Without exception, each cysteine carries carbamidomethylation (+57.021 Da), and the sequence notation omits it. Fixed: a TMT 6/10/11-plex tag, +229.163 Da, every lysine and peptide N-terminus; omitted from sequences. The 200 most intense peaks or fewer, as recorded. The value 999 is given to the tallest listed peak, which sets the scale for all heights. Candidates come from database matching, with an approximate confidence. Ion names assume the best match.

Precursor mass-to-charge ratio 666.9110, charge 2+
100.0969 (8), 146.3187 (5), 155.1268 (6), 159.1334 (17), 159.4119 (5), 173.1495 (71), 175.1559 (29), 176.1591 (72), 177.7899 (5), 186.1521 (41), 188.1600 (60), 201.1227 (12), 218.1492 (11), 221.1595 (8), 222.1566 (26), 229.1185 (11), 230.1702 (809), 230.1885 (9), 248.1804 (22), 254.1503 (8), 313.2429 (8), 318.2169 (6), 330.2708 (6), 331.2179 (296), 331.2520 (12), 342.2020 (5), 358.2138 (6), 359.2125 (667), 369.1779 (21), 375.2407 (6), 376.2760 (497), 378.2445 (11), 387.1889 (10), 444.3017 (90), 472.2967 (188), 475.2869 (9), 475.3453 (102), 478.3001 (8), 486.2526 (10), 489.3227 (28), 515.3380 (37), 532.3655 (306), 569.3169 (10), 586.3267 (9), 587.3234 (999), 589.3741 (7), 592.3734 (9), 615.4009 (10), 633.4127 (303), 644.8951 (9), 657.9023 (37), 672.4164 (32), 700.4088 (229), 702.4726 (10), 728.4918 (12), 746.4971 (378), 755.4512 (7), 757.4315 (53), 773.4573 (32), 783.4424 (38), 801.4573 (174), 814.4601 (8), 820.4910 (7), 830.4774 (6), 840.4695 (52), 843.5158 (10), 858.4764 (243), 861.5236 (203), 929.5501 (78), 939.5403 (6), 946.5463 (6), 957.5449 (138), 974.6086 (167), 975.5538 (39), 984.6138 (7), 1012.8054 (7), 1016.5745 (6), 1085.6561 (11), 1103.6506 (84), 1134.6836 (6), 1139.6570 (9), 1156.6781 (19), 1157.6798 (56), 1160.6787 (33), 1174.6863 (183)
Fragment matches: b3 at 587.32; intact tag at 230.17; b1 at 359.21; y1 at 376.28; y5 at 746.50; y3 at 532.37; y4 at 633.41; a1 at 331.22; b6 at 858.48; b4 at 700.41; y6 at 861.52; b2 at 472.30; b5 at 801.46; y7 at 974.61; b7 at 957.54; y2 at 475.35; a2 at 444.30; a7 at 929.55; b6-H2O at 840.47; b5-H2O at 783.44; y3-NH3 at 515.34; p-H2O++ at 657.90; a5 at 773.46; a4 at 672.42; y5-H2O at 728.49; internal ID-CO at 201.12; internal ID at 229.12; internal DLTG at 387.19; b3-H2O at 569.32; y4-H2O at 615.40; y6-H2O at 843.52; a6 at 830.48; b7-H2O at 939.54; internal IDL at 342.20
Best hit: EIDLTGVK
Confidence: very high
Elemental formula: C54[13C]8H107N11[15N]2O18; Monoisotopic mass: 1331.8066 Da; Intensity explained: 85%; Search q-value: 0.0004; From protein: Isochorismatase domain-containing protein 1 (ISOC1, Q96CN7); Position in protein: 170-177; Residues whose order the peaks leave open: none

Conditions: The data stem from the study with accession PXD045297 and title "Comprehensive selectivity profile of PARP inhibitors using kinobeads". Derived from Homo sapiens. Experimental condition: material: lysate mix of HEK293, K-562, HepG2 cells and placenta; method: kinobeads pull-down, TMT labelled. Digested with trypsin.